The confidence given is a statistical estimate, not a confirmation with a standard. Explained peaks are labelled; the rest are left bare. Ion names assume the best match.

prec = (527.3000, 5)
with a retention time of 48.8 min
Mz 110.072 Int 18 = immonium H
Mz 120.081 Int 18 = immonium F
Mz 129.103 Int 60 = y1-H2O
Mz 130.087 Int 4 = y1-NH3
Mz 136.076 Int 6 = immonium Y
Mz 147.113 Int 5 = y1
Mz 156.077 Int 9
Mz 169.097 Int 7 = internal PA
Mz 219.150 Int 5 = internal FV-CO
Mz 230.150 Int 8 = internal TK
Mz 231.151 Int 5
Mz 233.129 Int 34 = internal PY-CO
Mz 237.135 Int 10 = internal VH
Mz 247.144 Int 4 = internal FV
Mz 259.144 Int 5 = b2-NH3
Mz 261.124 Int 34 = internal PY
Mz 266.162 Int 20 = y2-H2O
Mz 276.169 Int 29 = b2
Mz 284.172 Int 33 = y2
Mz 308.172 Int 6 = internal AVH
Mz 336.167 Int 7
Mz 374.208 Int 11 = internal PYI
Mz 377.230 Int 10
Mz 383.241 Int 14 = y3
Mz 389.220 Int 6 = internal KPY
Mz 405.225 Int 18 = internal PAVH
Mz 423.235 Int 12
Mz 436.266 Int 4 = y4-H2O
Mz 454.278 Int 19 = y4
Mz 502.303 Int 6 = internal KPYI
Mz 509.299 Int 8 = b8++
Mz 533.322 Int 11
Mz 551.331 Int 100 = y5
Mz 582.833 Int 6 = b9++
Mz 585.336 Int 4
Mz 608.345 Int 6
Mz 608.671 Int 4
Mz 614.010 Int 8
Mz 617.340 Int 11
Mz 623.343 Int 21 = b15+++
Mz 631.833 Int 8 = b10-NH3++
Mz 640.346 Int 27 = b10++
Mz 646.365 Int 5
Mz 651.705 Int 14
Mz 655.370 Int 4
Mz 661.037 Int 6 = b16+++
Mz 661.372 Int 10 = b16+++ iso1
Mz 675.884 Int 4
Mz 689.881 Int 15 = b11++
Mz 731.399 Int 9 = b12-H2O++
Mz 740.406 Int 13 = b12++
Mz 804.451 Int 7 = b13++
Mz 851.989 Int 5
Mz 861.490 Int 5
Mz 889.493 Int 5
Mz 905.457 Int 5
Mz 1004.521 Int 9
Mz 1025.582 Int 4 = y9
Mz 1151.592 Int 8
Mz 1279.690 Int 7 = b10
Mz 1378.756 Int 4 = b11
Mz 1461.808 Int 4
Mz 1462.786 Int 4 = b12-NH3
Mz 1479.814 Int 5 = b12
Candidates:
#1 KFVFRPELFDVTKPYITPAVHK (99%)
Formula: C128H194N30O30 | From protein: N(6)-adenine-specific methyltransferase METTL4 (METTL4, Q8N3J2) | Protein positions: 85-106 | Organism: Homo sapiens | Precursor neutral mass: 2631.464 Da

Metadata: The biological material was derived from Homo sapiens. Digestion: trypsin. Which fragmentation method? HCD.